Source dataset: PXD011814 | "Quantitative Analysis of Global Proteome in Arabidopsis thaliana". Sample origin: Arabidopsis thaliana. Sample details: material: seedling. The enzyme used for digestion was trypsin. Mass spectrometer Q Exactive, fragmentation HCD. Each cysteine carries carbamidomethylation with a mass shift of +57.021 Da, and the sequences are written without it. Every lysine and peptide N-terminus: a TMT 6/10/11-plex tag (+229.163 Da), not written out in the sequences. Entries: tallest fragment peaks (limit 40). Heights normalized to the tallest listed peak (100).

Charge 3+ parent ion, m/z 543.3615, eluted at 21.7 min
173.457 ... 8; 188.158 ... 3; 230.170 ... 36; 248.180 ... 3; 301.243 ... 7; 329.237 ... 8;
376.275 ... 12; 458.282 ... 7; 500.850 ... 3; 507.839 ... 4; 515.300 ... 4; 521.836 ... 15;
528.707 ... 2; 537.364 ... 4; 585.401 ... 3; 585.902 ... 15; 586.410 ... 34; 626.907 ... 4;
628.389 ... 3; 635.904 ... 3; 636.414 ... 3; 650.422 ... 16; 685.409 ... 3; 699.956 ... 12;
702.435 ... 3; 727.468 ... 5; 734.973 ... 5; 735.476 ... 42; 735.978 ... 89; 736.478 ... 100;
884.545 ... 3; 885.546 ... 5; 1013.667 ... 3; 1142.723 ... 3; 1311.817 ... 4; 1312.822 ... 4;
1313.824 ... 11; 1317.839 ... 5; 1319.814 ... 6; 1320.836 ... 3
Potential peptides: {"VEGLGKPLK": "secure, 98%"}
Calculated mass: 1627.0641 Da
Precursor mass error: -0.9 ppm
Explained intensity: 34%
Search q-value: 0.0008
Order not fixed by the main ion series: P7-L8
Peak identities: y1 (376.28) | y3 (586.41) | y5(2+) (500.85) | y7(2+) (585.90) | y8(2+) (650.42) | b1 (329.24) | b2 (458.28) | b3 (515.30) | b4 (628.39) | b5 (685.41) | b6(2+) (521.84) | b8(2+) (626.91) | a1 (301.24) | precursor-18(3+) (537.36) | intact tag (230.17)